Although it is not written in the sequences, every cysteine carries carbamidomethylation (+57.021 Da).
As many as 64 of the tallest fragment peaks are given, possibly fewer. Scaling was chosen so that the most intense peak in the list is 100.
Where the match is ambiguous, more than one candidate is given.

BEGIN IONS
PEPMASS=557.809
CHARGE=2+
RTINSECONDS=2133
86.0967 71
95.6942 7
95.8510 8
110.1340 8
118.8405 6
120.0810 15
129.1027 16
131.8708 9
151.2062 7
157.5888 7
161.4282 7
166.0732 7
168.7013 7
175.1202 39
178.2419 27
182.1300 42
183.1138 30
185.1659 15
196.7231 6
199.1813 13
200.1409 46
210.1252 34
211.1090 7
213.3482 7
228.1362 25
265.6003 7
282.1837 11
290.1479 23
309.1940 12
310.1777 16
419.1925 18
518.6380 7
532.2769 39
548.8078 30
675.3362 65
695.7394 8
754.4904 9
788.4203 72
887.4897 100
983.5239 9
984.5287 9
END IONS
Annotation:
mz,ion
86.0967,imm(L/I)
175.1202,y1
200.1409,a2
210.1252,b2-H2O
211.1090,b2-NH3
228.1362,b2
290.1479,y2
309.1940,b3-H2O
310.1777,b3-NH3
419.1925,y3
532.2769,y4
548.8078,precursor-H2O++
675.3362,y5
788.4203,y6
887.4897,y7
Candidates:
  QVVLE[+14.0157]IEDR | 0.90
Matched intensity: 66% | Bond coverage: 7 of 8 | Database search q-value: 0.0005 | Order taken from the database: Q1-V2

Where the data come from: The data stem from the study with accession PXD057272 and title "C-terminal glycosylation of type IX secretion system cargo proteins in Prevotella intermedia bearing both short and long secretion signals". Sample organism: Prevotella intermedia ATCC 25611 = DSM 20706. Sample conditions: strain: ATCC 25611; medium: brain-heart infusion and tryptic soy broth with hemin, vitamin K and cysteine; time: 24 h growth. Proteolysis was carried out with trypsin. The data come from Orbitrap Fusion Lumos.